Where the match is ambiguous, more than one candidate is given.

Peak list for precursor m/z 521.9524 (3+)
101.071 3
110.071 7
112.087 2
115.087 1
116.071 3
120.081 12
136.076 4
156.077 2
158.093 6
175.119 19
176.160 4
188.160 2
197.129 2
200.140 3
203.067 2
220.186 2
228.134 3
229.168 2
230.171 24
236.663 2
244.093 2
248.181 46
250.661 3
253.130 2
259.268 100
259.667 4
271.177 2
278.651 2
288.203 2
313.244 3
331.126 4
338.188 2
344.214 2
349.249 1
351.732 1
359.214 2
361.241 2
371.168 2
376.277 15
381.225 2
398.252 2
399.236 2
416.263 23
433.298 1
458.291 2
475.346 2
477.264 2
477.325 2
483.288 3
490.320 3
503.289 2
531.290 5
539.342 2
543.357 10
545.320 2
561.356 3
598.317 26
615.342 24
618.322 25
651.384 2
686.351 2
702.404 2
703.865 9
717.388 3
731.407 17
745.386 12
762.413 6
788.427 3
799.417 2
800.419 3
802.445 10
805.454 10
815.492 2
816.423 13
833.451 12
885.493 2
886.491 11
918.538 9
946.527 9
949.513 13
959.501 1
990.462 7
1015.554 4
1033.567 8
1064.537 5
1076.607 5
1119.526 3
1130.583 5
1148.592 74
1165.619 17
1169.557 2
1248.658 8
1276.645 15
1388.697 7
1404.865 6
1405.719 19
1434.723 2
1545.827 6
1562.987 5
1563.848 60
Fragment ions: [(1148.592, "b(8)"), (1563.848, "precursor"), (598.317, "b(3)-NH3"), (618.322, "y(5)"), (230.171, "cleaved tag"), (615.342, "b(3)"), (416.263, "y(3)"), (175.119, "y(1)"), (731.407, "y(6)"), (1276.645, "b(9)"), (816.423, "b(5)-NH3"), (949.513, "y(8)"), (120.081, "immonium F"), (745.386, "b(4)-NH3"), (833.451, "b(5)"), (805.454, "a(5)"), (802.445, "y(7)"), (918.538, "a(6)"), (946.527, "b(6)"), (1248.658, "a(9)"), (1033.567, "b(7)"), (762.413, "b(4)"), (158.093, "y(1)-NH3"), (1130.583, "b(8)-H2O"), (531.290, "y(4)"), (1064.537, "y(9)"), (1015.554, "b(7)-H2O"), (331.126, "SDQ internal"), (101.071, "immonium Q"), (250.661, "b(2)++"), (483.288, "b(2)-NH3"), (344.214, "b(1)"), (112.087, "immonium R-NH3"), (399.236, "y(3)-NH3"), (271.177, "y(2)-NH3"), (398.252, "y(3)-H2O"), (244.093, "DQ internal"), (203.067, "SD internal"), (288.203, "y(2)")]
Putative peptide: (tmt)-NRDFALSDQIR, very strong, 99%
PTMs: a TMT 6/10/11-plex tag on the N-terminus
Elemental formula: C64[13C]4H111N20[15N]O21
Error: -0.9 ppm
Share of listed intensity explained: 56%
Backbone bonds with an ion: 10 of 10
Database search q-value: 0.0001
Taxon: Bacillus subtilis
Neutral mass: 1562.835 Da

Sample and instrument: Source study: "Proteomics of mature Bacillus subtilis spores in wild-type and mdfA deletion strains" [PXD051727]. The sample was taken from Bacillus subtilis PY79. Sample details: strain: PY79; material: mature spores; extract: high pH reversed-phase peptide fraction; fraction: 4. Proteins were subjected to digestion with trypsin. Tandem mass spectra were obtained on Orbitrap Fusion.